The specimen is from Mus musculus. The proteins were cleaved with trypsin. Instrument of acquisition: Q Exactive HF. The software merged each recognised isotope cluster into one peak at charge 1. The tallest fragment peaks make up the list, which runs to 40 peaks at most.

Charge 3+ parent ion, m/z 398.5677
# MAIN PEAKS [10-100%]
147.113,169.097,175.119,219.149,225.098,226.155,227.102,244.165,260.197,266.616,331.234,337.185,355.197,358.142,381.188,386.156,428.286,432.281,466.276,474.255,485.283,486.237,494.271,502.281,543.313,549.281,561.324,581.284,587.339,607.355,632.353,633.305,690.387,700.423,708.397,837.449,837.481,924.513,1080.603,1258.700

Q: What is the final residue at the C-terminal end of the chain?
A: It is lysine (K).

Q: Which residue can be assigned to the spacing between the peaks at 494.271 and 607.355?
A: The match is leucine or isoleucine (L/I): gap 113.084, residue mass 113.084.

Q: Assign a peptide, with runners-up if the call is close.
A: LGVSHIITEPK - 0.99

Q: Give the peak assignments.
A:
* 147.113 = y1
* 244.165 = y2
* 474.255 = y4
* 587.339 = y5
* 700.423 = y6
* 837.481 = y7
* 924.513 = y8
* 1080.603 = y10
* 494.271 = b5
* 607.355 = b6
* 226.155 = y2-H2O
* 355.197 = y3-H2O
* 466.276 = a5
* 225.098 = int SH
* 227.102 = int EP
* 381.188 = int GVSH